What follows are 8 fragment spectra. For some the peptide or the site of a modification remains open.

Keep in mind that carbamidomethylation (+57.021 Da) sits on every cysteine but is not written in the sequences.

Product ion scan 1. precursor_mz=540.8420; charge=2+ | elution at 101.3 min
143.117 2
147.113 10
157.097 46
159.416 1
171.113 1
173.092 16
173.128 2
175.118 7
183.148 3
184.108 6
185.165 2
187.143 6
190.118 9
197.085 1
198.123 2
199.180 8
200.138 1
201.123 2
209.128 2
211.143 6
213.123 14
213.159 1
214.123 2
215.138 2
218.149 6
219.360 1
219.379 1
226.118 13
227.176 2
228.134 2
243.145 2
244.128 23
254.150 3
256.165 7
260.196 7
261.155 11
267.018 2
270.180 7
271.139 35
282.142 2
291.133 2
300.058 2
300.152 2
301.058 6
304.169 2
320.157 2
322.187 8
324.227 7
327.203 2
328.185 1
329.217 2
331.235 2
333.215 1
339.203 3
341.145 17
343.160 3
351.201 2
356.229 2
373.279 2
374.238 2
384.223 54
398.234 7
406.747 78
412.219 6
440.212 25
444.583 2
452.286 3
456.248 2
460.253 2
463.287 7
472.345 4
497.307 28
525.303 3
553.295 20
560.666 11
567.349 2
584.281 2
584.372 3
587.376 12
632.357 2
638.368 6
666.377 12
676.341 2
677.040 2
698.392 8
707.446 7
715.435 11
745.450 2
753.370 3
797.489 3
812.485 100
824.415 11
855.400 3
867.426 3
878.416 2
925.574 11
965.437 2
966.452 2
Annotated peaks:
* 147.113 = y1
* 260.196 = y2
* 373.279 = y3
* 472.345 = y4
* 587.376 = y5
* 715.435 = y6
* 812.485 = y7
* 406.747 = y7^2
* 925.574 = y8
* 463.287 = y8^2
* 398.234 = y7-17^2
* 328.185 = internal-DVI
* 339.203 = internal-LPQ
* 341.145 = internal-PQD
* 343.160 = internal-QDV
* 440.212 = internal-PQDV
* 553.295 = internal-PQDVI
* 666.377 = internal-PQDVIL
Best candidate: [Acetyl]-ILPQDVILK (very likely, 90%)
Mass error: +9.6 ppm | Order not fixed by the main ion series: none

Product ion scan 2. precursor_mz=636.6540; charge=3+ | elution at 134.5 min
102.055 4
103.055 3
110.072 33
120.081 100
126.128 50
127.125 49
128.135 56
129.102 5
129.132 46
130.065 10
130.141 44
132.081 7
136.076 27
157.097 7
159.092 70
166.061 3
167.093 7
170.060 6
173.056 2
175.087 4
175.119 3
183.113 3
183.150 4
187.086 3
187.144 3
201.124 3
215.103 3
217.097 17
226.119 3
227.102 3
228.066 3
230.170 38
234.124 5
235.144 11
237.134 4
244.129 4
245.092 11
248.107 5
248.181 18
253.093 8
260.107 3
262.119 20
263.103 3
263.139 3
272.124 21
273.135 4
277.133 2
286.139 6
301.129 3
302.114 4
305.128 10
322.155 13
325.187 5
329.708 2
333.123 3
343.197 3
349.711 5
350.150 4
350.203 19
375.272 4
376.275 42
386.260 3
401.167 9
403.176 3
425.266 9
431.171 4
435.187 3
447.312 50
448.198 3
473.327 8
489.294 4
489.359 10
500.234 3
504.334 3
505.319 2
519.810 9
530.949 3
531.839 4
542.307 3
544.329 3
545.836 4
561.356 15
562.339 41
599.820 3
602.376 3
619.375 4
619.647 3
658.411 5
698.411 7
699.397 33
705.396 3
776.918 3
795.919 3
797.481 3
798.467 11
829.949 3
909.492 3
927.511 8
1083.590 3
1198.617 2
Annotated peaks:
* 262.119 = b2
* 448.198 = b3
* 129.102 = y1-18
* 909.492 = y8-17
* 245.092 = b2-17
* 431.171 = b3-17
* 234.124 = a2
* 272.124 = internal-VDG
* 286.139 = internal-GVE
* 401.167 = internal-DGVE
* 435.187 = internal-YVDG
* 102.055 = immonium E
* 110.072 = immonium H
* 120.081 = immonium F
* 136.076 = immonium Y
* 159.092 = immonium W
Best candidate: FNWYVDGVEVHNAKTK via the M+1 peak (toss-up, 55%); else FNWYVDGVEVHN[Deamidated]AKTK (long shot, 5%)
The 1 Da shift has two readings: isotope or deamidation.

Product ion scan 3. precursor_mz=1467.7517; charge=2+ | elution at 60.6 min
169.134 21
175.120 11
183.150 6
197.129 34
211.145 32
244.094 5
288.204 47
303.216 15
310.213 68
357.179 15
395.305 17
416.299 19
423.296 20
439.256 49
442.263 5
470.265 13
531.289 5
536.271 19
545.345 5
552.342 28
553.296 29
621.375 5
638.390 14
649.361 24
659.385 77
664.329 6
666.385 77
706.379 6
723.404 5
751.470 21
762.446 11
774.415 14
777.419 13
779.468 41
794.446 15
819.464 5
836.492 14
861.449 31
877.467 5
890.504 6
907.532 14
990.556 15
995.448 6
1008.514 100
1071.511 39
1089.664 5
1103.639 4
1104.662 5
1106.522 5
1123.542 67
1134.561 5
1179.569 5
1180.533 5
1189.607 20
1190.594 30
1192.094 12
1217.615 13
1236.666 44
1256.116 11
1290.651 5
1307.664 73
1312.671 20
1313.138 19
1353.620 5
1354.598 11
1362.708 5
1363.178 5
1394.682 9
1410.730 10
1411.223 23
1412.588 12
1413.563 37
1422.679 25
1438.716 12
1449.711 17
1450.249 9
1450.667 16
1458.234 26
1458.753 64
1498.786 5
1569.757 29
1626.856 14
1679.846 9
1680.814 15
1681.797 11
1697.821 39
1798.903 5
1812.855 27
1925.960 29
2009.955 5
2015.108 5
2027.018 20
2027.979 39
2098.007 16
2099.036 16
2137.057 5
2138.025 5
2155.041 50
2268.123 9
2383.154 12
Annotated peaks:
* 303.216 = y2
* 416.299 = y3
* 545.345 = y4
* 659.385 = y5
* 774.415 = y6
* 861.449 = y7
* 1008.514 = y8
* 1123.542 = y9
* 1307.664 = y11
* 1422.679 = y12
* 1569.757 = y13
* 1697.821 = y14
* 1812.855 = y15
* 2098.007 = y18
* 2155.041 = y19
* 2268.123 = y20
* 1134.561 = y20^2
* 1256.116 = y22^2
* 1312.671 = y23^2
* 1410.730 = y25^2
* 211.145 = b2
* 310.213 = b3
* 423.296 = b4
* 552.342 = b5
* 666.385 = b6
* 779.468 = b7
* 836.492 = b8
* 907.532 = b9
* 1626.856 = b15
* 1925.960 = b18
* 1106.522 = y9-17
* 1290.651 = y11-17
* 2009.955 = y17-17
* 2137.057 = y19-18
* 2138.025 = y19-17
* 649.361 = b6-17
* 762.446 = b7-17
* 819.464 = b8-17
* 890.504 = b9-17
* 990.556 = b10-18
* 1103.639 = b11-18
* 1679.846 = b16-18
* 183.150 = a2
* 395.305 = a4
* 638.390 = a6
* 751.470 = a7
* 1458.234 = parent-18^2
* 1458.753 = parent-17^2
* 169.134 = internal-PV-28
* 197.129 = internal-PV
* 244.094 = internal-EN
* 357.179 = internal-IEN
* 439.256 = internal-PVIE
* 470.265 = internal-IENL
* 1411.223 = y25^2 iso1
Best candidate: IPVIENLGATLDQFDAIDFSDNEIRK via the M+1 peak (very likely, 90%)
Order not fixed by the main ion series: T10-L11, A16-I17, R25-K26

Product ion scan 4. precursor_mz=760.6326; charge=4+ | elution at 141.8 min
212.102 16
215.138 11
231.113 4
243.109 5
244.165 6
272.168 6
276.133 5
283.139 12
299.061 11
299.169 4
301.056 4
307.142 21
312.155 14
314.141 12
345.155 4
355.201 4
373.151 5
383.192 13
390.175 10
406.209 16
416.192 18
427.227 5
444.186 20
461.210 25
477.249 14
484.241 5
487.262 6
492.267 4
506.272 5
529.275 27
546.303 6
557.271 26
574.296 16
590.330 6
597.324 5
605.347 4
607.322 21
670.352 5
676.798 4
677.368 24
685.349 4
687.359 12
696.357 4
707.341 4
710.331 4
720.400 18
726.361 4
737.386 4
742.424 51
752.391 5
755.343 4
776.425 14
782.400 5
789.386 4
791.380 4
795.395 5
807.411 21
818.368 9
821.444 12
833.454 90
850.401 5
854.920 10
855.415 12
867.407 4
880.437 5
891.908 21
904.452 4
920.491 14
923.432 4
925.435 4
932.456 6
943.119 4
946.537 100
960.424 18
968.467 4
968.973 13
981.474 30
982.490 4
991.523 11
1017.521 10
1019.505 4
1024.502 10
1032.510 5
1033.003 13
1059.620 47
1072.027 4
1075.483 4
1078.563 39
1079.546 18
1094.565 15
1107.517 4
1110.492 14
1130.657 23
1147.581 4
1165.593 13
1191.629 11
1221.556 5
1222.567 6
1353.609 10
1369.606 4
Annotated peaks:
* 307.142 = y2
* 406.209 = y3
* 477.249 = y4
* 590.330 = y5
* 677.368 = y6
* 776.425 = y7
* 833.454 = y8
* 946.537 = y9
* 1059.620 = y10
* 1130.657 = y11
* 880.437 = y25^3
* 243.109 = internal-GAN
* 276.133 = internal-FGA
* 299.169 = internal-NAI
* 390.175 = internal-FGAN
Best candidate: [Carbamyl]-LMIEMDGTENKSKFGANAILGVSLAVCK (very likely, 90%)
Mass error: -7.4 ppm | Order not fixed by the main ion series: L1-I3, E4-N17, C27-K28

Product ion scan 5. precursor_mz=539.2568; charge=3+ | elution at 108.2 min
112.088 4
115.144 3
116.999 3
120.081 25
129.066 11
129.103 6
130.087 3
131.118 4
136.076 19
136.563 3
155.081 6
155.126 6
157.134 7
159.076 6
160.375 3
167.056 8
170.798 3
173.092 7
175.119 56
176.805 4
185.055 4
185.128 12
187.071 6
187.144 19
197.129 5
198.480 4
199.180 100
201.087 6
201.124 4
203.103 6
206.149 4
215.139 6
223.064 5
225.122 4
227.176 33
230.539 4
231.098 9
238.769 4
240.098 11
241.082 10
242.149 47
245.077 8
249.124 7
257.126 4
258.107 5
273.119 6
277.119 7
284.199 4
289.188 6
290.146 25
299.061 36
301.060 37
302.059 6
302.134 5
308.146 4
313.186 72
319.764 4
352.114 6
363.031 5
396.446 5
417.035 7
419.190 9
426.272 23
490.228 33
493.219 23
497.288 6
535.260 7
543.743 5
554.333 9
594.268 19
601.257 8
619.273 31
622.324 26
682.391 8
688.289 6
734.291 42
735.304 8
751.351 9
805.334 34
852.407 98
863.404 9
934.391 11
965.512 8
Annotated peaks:
* 175.119 = y1
* 290.146 = y2
* 419.190 = y3
* 490.228 = y4
* 619.273 = y5
* 734.291 = y6
* 805.334 = y7
* 934.391 = y8
* 242.149 = b2
* 313.186 = b3
* 426.272 = b4
* 554.333 = b5
* 682.391 = b6
* 273.119 = y2-17
* 601.257 = y5-18
* 225.122 = b2-17
* 112.088 = immonium R-17
Best candidate: IQALQQQ[Deamidated]ADEAEDR (very likely, 95%)
Mass error: +0.0 ppm | Order not fixed by the main ion series: I1-Q2

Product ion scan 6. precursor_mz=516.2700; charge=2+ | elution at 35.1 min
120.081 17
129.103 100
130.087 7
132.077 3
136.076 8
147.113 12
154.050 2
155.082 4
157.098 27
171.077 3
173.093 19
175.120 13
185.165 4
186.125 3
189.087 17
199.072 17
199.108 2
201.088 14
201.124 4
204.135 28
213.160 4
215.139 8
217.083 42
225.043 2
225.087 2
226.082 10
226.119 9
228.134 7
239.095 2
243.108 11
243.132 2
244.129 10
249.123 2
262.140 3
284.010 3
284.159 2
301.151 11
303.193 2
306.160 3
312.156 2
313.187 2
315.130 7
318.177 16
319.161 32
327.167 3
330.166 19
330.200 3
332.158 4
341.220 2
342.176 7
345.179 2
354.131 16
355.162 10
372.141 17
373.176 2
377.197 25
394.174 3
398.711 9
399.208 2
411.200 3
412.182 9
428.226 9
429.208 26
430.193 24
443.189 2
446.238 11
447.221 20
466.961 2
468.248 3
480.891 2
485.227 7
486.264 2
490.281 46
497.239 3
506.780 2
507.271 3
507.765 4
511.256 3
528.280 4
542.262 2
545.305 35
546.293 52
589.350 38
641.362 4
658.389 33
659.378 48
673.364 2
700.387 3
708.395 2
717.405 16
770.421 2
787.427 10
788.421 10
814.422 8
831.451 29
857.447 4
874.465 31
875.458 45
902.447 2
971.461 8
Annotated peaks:
* 147.113 = y1
* 204.135 = y2
* 319.161 = y3
* 447.221 = y4
* 546.293 = y5
* 659.378 = y6
* 788.421 = y7
* 875.458 = y8
* 157.098 = b2
* 244.129 = b3
* 373.176 = b4
* 486.264 = b5
* 130.087 = y1-17
* 186.125 = y2-18
* 301.151 = y3-18
* 429.208 = y4-18
* 430.193 = y4-17
* 770.421 = y7-18
* 857.447 = y8-18
* 226.119 = b3-18
* 355.162 = b4-18
* 468.248 = b5-18
* 129.103 = a2
* 345.179 = a4
* 507.271 = parent-18^2
* 507.765 = parent-17^2
* 312.156 = internal-SEI-18
* 330.166 = internal-SEI
* 341.220 = internal-IVQ
Best candidate: GVSEIVQN[Deamidated]GK (likely, 75%); else GVSEIVQ[Deamidated]NGK (long shot, 15%)
Localization is not certain.

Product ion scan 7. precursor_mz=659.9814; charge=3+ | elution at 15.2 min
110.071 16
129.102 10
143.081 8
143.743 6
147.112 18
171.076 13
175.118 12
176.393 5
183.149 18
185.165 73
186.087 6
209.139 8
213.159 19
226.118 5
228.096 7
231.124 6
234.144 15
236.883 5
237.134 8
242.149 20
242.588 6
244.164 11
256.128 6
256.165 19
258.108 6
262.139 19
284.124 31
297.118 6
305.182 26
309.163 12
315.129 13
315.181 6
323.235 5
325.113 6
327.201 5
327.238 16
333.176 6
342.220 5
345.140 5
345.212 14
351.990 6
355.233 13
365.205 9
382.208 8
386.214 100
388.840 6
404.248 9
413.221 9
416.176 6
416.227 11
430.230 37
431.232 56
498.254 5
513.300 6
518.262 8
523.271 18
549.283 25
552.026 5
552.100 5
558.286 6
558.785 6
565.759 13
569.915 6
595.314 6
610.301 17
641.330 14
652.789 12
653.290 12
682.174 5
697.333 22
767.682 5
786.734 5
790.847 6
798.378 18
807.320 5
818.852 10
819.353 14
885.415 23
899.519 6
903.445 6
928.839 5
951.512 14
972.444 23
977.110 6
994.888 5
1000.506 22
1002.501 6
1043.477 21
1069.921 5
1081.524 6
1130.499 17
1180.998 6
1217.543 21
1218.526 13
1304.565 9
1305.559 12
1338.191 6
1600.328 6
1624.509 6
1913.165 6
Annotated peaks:
* 175.118 = y1
* 386.214 = y4
* 523.271 = y5
* 262.139 = y5^2
* 610.301 = y6
* 697.333 = y7
* 798.378 = y8
* 885.415 = y9
* 972.444 = y10
* 1043.477 = y11
* 1130.499 = y12
* 565.759 = y12^2
* 1217.543 = y13
* 1304.565 = y14
* 652.789 = y14^2
* 818.852 = y18^2
* 213.159 = b2
* 185.165 = a2
* 110.071 = immonium H
* 653.290 = y14^2 iso1
* 819.353 = y18^2 iso1
* 1305.559 = y14 iso1
Best candidate: VIQGSSTSSSASSTSSHPGGR via the M+1 peak (very likely, 90%)
Order not fixed by the main ion series: V1-I2, G4-T7, P18-G20

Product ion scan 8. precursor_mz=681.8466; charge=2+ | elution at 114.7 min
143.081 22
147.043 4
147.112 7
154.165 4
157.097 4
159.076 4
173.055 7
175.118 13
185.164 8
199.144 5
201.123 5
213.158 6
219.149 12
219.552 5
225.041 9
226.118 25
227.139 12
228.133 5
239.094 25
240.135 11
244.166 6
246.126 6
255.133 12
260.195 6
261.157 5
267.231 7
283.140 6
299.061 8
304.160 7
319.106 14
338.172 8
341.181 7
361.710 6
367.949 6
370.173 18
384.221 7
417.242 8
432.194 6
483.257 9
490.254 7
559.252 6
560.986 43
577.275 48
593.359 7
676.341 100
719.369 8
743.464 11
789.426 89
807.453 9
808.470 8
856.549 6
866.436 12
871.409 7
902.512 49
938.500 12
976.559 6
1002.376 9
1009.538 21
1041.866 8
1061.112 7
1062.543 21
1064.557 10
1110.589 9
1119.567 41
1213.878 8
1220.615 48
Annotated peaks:
* 175.118 = y1
* 304.160 = y2
* 417.242 = y3
* 577.275 = y4
* 676.341 = y5
* 789.426 = y6
* 902.512 = y7
* 1062.543 = y8
* 1119.567 = y9
* 1220.615 = y10
* 143.081 = b1
* 226.118 = b2-18
* 283.140 = b3-18
* 159.076 = internal-TG
* 185.164 = internal-IV-28
* 213.158 = internal-IV
* 319.106 = internal-TGC
Best candidate: [Carbamyl]-VTGCLIVCIER (near certain, 99%)
Mass error: -0.7 ppm | Order not fixed by the main ion series: none

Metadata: Species: Homo sapiens. The digest was prepared with trypsin. Peptides were fragmented with HCD.